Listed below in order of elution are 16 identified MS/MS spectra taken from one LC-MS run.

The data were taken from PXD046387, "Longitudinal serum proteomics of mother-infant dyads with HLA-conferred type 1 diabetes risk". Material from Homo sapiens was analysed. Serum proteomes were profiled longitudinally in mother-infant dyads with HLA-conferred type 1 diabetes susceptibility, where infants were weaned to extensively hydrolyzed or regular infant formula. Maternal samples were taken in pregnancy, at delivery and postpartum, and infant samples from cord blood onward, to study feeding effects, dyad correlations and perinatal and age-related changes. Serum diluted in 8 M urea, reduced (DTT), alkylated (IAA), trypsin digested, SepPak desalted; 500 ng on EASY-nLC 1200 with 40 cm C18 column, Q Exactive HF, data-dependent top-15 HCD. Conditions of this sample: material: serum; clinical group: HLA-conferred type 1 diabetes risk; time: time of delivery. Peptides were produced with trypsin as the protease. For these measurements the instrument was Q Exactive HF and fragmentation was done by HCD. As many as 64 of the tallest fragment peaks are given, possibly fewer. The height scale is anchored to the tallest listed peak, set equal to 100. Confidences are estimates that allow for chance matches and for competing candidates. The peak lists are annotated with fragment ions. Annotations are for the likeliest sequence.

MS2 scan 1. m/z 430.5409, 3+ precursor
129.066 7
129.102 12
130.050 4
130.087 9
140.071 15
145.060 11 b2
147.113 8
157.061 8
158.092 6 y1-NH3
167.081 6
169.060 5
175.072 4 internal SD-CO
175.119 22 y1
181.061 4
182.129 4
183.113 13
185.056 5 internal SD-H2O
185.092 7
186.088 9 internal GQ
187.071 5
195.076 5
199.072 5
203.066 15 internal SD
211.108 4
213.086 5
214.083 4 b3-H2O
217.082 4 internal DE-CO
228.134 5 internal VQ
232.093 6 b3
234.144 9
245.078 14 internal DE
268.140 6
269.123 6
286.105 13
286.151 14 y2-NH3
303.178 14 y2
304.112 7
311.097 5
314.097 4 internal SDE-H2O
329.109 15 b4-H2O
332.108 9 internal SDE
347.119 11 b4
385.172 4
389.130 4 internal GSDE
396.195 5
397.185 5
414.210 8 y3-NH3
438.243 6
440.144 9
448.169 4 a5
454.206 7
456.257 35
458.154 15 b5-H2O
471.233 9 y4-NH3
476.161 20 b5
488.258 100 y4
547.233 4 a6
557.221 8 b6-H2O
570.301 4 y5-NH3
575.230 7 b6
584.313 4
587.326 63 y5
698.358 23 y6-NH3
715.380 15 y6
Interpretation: SGSDEVQVGQQR
Certainty: 99%
Other candidates: none
Modifications: none; Calculated mass: 1288.6008 Da; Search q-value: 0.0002

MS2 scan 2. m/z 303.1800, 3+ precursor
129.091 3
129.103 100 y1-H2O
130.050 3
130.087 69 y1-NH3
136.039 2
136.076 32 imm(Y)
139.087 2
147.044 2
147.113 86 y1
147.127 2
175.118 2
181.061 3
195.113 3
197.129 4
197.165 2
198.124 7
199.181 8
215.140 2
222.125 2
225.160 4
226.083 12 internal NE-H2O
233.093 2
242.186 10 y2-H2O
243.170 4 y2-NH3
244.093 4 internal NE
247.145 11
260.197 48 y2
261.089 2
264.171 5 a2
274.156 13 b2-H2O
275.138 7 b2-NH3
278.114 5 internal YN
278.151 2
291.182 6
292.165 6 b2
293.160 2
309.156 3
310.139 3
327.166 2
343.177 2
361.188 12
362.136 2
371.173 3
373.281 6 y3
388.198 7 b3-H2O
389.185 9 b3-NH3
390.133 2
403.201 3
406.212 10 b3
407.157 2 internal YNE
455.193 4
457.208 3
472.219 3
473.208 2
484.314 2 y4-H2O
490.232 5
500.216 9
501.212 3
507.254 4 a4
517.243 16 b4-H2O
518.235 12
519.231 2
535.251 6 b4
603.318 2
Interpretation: KYNELLK
Certainty: 98%
Other candidates: none
Modifications: none; Calculated mass: 906.5175 Da; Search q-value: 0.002

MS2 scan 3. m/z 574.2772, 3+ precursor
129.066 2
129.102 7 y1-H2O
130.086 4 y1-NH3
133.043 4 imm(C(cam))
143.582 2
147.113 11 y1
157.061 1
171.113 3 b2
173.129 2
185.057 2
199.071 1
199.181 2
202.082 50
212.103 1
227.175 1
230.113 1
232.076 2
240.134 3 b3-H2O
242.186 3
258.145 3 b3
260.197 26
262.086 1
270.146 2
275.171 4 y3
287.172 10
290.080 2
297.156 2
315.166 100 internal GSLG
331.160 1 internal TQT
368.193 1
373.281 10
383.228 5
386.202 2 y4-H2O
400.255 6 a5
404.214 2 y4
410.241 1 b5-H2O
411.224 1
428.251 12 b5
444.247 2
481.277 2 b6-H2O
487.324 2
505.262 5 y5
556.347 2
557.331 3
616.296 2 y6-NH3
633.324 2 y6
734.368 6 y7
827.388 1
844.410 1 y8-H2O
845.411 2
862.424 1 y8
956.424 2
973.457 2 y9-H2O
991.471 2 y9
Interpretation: LGSLGAAC(cam)EQTQTEGAK
Certainty: 99%
Other candidates: none
Modifications: carbamidomethylation on C8; Calculated mass: 1719.8098 Da; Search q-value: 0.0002

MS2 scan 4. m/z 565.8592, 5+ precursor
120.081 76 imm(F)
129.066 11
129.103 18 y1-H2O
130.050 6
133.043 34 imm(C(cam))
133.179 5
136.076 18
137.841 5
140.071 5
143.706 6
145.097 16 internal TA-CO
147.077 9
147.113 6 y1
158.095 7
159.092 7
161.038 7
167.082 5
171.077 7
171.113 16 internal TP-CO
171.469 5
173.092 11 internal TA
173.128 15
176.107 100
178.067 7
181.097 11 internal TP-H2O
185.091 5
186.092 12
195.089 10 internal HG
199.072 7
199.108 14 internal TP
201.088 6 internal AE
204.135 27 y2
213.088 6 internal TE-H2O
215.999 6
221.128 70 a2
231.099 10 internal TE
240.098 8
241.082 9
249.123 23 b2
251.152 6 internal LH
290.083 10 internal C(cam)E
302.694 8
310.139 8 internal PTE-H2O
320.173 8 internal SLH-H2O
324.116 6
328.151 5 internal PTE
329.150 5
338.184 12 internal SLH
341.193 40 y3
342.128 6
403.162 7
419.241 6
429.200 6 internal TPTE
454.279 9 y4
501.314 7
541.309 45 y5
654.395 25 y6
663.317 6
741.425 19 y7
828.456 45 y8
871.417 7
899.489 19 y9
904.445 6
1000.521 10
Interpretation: FTPTETNKAEQC(cam)C(cam)EETASSISLHGK
Certainty: 90%
Other candidates: none
Modifications: carbamidomethylation on C12 and carbamidomethylation on C13; Calculated mass: 2824.2644 Da; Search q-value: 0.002

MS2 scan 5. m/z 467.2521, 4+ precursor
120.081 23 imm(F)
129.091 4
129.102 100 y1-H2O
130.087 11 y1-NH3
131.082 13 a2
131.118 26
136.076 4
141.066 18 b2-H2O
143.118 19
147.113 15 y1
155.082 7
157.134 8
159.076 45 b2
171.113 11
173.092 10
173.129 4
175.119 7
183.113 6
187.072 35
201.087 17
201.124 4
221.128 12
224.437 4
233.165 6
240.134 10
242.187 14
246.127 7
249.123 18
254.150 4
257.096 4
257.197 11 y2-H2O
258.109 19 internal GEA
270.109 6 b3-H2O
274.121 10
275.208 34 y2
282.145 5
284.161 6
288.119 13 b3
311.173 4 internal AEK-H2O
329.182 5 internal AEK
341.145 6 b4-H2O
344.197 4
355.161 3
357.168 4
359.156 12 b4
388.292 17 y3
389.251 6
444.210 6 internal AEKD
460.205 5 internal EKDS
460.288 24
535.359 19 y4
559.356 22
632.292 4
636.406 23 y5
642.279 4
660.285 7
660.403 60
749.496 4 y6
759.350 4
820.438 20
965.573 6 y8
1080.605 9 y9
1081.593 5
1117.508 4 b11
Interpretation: TGEAVAEKDSEITFIKK
Certainty: 99%
Other candidates: none
Modifications: none; Calculated mass: 1864.9782 Da; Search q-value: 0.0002
Probably co-isolated: LC(cam)TVATLR [z=2] - y1 (175.119) | b2 (274.121) | y3 (389.251) | y4 (460.288) | y5 (559.356) | y6 (660.403) | y7 (820.438)

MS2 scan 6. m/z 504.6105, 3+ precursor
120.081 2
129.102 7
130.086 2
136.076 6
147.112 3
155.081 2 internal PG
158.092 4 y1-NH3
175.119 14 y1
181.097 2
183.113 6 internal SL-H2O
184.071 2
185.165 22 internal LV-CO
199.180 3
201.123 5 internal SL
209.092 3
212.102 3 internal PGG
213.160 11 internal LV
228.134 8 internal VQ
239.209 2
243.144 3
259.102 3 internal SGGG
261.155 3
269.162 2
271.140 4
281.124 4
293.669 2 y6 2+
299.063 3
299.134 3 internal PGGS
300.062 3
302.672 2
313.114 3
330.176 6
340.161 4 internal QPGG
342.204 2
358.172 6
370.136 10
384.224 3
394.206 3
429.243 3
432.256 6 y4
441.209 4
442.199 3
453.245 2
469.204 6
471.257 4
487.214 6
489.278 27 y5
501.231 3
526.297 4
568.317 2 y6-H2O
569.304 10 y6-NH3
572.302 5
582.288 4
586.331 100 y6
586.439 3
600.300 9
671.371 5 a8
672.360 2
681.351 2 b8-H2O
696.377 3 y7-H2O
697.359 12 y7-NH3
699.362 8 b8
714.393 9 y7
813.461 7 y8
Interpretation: VVESGGGLVQPGGSLR
Certainty: 90%
Other candidates: none
Modifications: none; Calculated mass: 1510.8104 Da; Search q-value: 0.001

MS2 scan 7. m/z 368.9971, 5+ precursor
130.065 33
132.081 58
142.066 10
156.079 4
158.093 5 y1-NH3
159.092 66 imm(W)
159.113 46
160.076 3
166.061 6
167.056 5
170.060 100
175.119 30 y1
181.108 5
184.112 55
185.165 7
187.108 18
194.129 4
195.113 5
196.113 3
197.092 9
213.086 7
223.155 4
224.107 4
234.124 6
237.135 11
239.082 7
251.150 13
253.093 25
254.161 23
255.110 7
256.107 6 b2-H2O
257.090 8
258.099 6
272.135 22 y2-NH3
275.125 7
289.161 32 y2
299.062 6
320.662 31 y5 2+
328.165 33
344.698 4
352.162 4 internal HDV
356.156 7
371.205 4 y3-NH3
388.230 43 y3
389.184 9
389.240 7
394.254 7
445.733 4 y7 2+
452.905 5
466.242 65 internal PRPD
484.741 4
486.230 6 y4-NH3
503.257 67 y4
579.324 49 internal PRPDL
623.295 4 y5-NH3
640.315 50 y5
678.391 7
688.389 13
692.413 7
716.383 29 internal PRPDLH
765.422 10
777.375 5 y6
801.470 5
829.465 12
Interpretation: WSVLPRPDLHHDVNR
Certainty: 99%
Other candidates: none
Modifications: none; Calculated mass: 1839.9492 Da; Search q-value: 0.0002

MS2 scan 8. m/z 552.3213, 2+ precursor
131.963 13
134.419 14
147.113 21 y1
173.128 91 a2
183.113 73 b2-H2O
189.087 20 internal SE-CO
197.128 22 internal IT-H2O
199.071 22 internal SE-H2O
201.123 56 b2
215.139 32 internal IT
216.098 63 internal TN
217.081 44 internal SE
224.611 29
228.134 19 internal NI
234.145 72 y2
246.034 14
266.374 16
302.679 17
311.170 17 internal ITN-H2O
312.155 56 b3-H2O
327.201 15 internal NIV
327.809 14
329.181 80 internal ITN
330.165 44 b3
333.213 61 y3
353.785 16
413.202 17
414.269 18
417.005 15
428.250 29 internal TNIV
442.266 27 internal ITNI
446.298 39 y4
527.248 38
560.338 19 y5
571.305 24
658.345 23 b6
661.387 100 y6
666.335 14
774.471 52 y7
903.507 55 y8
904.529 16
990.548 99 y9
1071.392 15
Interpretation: ISEITNIVSK
Certainty: 99%
Other candidates: none
Modifications: none; Calculated mass: 1102.6234 Da; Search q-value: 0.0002

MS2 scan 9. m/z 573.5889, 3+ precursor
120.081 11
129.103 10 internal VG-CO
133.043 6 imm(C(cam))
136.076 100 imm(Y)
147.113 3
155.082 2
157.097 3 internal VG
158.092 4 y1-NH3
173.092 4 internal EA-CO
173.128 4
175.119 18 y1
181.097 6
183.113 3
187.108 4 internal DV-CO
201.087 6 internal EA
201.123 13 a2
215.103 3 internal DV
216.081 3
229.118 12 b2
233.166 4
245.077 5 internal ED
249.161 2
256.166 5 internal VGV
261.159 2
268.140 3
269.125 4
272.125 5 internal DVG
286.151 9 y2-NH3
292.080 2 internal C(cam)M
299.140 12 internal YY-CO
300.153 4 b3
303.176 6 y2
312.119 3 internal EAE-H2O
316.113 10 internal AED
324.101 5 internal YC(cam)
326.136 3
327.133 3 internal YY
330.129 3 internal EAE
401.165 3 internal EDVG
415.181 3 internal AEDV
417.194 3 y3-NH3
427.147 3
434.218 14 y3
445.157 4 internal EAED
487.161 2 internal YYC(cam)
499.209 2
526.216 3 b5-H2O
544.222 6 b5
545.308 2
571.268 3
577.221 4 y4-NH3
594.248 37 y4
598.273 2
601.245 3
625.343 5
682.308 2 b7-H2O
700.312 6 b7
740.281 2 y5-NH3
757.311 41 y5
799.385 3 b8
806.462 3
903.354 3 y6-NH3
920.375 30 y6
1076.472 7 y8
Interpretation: VEAEDVGVYYC(cam)MQR
Certainty: 99%
Other candidates: none
Modifications: carbamidomethylation on C11; Calculated mass: 1717.7440 Da; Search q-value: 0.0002

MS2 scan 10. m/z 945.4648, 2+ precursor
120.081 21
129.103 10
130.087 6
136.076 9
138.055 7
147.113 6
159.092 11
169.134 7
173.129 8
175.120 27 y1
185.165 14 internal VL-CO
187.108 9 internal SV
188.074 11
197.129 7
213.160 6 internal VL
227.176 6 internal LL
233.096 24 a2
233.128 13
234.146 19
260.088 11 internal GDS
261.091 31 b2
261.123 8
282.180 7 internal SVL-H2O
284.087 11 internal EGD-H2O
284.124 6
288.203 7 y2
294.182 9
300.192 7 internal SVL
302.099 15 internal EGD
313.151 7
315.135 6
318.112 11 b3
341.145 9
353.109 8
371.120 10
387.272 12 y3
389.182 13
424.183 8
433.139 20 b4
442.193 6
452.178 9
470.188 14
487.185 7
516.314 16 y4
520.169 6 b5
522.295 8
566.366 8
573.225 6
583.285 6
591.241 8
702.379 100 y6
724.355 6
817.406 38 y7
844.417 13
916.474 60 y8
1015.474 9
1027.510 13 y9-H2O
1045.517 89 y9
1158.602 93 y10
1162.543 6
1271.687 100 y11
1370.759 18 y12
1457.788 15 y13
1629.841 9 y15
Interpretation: MEGDSVLLEVDGEEVLR
Certainty: 99%
Other candidates: none
Modifications: none; Calculated mass: 1888.9088 Da; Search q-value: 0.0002

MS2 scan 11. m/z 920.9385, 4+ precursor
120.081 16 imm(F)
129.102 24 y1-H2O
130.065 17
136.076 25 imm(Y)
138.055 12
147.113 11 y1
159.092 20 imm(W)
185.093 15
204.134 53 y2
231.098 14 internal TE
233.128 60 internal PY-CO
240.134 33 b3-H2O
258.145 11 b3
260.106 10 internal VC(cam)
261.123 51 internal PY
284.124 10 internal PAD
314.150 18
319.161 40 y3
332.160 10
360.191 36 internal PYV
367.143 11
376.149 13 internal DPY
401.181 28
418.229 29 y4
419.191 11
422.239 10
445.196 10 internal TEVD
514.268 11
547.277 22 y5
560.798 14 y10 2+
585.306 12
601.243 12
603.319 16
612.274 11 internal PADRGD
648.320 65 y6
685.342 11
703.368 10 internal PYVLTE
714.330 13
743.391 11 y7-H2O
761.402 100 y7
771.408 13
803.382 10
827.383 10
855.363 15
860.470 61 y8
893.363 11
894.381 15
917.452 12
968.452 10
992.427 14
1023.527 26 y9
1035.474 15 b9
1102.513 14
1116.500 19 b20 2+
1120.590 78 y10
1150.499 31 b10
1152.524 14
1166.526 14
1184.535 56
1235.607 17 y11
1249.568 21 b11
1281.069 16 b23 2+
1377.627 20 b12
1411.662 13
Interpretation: GTVC(cam)FYGHLDVQPADRGDGWLTDPYVLTEVDGK
Certainty: 99%
Other candidates: none
Modifications: carbamidomethylation on C4; Calculated mass: 3679.7253 Da; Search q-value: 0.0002

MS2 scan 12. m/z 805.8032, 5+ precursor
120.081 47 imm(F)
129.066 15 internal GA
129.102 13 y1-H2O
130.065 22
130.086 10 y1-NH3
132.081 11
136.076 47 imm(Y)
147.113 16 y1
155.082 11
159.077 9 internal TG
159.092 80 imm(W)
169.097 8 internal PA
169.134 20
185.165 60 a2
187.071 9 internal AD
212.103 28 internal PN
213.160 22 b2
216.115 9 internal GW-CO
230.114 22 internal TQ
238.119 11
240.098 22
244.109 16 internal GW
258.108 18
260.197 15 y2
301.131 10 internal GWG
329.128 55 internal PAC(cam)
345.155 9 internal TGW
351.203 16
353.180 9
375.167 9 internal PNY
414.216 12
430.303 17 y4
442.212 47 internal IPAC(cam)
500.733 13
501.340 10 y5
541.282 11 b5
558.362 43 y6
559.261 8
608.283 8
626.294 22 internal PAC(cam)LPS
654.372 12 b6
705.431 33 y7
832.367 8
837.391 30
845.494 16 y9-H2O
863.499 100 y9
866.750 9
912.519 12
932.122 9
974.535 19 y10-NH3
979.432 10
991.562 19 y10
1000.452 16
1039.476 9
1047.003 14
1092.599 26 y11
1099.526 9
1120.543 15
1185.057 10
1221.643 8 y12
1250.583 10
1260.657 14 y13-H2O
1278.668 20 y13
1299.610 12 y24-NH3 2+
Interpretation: VIPAC(cam)LPSPNYVVADRTEC(cam)FITGWGETQGTFGAGLLK
Certainty: 90%
Other candidates: none
Modifications: carbamidomethylation on C5 and carbamidomethylation on C19; Calculated mass: 4023.9863 Da; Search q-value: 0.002

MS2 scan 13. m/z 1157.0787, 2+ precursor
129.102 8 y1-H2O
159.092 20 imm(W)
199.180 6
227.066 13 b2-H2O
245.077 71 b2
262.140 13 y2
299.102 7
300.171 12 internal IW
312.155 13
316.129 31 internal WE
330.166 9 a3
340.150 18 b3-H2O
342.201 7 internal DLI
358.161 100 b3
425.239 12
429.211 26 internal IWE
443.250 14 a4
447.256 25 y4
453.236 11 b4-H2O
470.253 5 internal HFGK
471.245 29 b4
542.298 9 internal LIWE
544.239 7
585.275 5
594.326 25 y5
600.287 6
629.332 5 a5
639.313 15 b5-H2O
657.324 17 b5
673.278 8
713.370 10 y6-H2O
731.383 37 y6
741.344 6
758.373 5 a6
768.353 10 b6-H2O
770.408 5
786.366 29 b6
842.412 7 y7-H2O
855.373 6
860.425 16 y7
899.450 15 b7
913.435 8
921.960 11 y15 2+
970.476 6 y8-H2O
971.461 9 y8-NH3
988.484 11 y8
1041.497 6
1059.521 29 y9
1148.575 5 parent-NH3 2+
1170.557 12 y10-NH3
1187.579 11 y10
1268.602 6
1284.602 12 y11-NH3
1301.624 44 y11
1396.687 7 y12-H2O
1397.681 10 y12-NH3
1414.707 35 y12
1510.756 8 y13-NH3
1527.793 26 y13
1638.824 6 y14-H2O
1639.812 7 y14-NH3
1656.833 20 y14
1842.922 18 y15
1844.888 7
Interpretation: EDLIWELLNQAQEHFGKDK
Certainty: 99%
Other candidates: none
Modifications: none; Calculated mass: 2312.1437 Da; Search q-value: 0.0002

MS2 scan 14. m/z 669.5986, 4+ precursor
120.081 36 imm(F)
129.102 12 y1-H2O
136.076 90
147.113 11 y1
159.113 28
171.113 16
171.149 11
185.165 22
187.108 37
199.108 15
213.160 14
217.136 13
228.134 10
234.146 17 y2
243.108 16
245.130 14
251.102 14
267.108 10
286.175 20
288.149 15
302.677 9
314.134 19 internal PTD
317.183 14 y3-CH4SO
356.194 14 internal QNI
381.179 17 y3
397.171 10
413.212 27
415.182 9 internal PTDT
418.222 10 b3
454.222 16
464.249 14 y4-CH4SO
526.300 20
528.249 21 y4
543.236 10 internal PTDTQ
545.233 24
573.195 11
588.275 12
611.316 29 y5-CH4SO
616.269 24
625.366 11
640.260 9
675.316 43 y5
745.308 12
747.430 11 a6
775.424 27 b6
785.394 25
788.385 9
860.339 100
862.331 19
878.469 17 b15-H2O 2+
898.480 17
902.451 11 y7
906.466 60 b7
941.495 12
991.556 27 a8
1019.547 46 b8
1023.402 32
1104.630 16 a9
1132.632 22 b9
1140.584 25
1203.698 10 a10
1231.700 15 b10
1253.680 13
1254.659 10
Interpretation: FNRPFLMIIVPTDTQNIFFM(ox)SK
Certainty: 99%
Other candidates: none
Modifications: oxidation on M20; Calculated mass: 2674.3651 Da; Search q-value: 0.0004

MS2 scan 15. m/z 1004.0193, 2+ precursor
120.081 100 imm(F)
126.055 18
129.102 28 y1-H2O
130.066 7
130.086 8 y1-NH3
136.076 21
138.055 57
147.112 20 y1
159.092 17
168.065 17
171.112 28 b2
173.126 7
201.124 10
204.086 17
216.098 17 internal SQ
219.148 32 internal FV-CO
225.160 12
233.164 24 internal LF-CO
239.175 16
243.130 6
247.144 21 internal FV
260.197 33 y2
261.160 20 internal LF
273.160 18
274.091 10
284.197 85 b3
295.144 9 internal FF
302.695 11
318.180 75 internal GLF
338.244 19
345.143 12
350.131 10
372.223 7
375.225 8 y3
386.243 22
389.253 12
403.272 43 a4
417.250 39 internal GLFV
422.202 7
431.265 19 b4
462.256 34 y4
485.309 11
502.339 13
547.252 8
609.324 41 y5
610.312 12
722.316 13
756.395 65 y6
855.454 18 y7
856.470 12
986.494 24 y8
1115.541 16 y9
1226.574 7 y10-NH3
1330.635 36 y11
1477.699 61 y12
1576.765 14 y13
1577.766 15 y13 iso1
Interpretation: LGLFVFSQEMVFFSDLK
Certainty: 99%
Other candidates: none
Modifications: none; Calculated mass: 2006.0223 Da; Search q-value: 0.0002

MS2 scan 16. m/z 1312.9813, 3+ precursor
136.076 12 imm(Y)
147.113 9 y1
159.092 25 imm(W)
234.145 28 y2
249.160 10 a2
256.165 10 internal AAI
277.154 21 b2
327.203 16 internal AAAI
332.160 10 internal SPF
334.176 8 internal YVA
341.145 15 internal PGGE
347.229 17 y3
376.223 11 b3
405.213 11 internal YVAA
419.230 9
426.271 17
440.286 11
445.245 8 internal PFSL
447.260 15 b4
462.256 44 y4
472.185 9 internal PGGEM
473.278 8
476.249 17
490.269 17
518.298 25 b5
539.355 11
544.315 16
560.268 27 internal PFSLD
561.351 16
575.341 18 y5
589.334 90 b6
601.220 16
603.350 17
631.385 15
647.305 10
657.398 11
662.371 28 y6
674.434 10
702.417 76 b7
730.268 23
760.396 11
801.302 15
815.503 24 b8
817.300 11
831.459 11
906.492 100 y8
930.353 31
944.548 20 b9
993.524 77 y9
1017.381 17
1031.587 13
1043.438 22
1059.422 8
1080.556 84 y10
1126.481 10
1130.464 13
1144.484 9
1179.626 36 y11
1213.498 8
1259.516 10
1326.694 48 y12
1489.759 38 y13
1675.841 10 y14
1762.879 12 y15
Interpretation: LYVAAAIIESPGGEMEEAELTSWYFVSSPFSLDLSK
Certainty: 99%
Other candidates: none
Modifications: none; Calculated mass: 3935.9067 Da; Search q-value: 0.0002